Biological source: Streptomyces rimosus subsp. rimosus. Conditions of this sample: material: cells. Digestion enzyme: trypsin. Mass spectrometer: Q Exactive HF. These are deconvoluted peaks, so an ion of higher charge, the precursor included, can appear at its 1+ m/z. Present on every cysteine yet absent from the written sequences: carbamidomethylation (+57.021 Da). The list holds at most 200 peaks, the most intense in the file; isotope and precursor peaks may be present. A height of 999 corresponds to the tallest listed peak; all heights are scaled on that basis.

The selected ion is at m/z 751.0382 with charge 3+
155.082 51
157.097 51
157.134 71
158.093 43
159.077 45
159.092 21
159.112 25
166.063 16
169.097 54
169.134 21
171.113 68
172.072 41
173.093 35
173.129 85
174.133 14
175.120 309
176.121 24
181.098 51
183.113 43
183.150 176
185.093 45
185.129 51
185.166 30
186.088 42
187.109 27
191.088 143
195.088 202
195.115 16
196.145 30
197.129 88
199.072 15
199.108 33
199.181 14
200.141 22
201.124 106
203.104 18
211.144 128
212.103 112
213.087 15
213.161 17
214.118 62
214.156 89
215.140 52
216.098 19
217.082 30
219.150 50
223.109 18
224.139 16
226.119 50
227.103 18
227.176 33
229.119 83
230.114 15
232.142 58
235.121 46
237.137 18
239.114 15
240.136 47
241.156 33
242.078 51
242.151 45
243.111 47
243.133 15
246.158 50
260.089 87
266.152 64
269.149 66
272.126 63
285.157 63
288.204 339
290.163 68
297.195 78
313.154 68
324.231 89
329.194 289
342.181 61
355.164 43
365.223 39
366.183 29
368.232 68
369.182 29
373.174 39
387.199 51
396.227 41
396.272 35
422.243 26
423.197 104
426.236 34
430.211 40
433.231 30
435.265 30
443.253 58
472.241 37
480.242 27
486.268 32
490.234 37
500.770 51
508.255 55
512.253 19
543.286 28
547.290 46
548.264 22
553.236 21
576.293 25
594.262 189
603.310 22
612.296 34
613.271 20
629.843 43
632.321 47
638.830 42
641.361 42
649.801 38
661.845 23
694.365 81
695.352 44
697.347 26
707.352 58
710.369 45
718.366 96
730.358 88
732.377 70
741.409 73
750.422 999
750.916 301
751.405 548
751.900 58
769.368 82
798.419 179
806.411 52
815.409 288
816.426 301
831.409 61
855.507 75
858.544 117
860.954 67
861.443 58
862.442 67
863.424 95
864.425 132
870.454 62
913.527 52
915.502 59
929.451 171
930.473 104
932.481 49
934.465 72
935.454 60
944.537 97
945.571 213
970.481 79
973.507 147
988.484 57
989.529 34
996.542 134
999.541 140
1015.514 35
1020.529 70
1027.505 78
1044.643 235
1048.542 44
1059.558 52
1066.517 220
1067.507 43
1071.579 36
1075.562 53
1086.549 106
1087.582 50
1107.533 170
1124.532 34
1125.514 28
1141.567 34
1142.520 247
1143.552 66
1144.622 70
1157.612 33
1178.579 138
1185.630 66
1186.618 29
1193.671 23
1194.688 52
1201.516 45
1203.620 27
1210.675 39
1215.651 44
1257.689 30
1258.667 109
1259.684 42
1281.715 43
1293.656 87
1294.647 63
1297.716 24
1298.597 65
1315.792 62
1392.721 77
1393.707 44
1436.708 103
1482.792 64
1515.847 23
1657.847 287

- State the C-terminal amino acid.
  R = arginine.

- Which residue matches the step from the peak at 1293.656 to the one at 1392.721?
  The residue matching the gap of 99.065 is valine (V), residue mass 99.068.

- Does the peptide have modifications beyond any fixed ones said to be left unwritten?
  Yes, it carries deamidation on N4.

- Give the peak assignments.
  y1 = 175.120 | y2 = 288.204 | y5 = 718.366 | y6 = 815.409 | y7 = 929.451 | y8 = 1066.517 | y11 = 1293.656 | y12 = 1392.721 | y13++ = 732.377 | y15 = 1657.847 | b2 = 195.088 | b4 = 423.197 | b4++ = 212.103 | b6 = 594.262 | b9++ = 430.211 | b11 = 1015.514 | b11++ = 508.255 | b12 = 1086.549 | b14++ = 661.845 | b15 = 1436.708 | y1-NH3 = 158.093 | y20-H2O++ = 1048.542 | b3-H2O = 290.163 | internal-PPA = 266.152 | internal-PPAV = 365.223 | internal-PAVGA = 396.227 | internal-PPAVG = 422.243 | W immonium = 159.092 | y1 isotope = 176.121

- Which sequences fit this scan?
  HGLN(+0.98)GNPPAVGAVHNPWEDLR
Assignment confidence: fairly confident

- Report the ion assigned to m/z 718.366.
  The signal at m/z 718.366 is annotated y5: the last 5 residues (WEDLR), charge 1+.